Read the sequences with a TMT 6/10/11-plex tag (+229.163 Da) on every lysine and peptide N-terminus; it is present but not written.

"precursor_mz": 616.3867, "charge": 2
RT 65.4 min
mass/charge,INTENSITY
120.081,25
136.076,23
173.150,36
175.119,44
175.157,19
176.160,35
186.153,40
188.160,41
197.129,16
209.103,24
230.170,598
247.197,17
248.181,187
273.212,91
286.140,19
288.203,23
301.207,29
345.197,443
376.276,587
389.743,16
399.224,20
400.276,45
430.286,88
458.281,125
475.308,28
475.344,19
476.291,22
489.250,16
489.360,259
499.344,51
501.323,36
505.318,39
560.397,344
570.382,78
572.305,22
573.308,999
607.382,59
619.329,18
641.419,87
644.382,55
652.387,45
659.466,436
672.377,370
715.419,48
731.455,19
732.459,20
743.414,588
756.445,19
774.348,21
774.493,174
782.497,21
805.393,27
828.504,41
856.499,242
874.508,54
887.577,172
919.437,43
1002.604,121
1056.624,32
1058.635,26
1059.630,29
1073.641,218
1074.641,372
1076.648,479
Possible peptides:
- DLDVAIK, leaning, 65%
- DIDVAIK, doubtful, 30%
Neutral mass: 1230.759 Da
Fragment annotation (best match):
mz,ion
376.276,y1
489.360,y2
560.397,y3
659.466,y4
774.493,y5
887.577,y6
345.197,b1
458.281,b2
573.308,b3
672.377,b4
743.414,b5
856.499,b6
430.286,a2
644.382,a4
715.419,a5
828.504,a6
607.382,prec-18^2
286.140,int. DVA
399.224,int. LDVA
230.170,cleaved tag

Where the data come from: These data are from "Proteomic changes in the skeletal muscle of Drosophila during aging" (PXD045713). In terms of species, the sample is from Drosophila melanogaster. Sample details: run type: fraction series; strain: w1118; material: thorax (skeletal muscle), male; mixed conditions: age 1 week and 8 weeks; fraction: 14. enzyme=trypsin. The peptide ions were fragmented by HCD; the mass spectrometer was Orbitrap Fusion.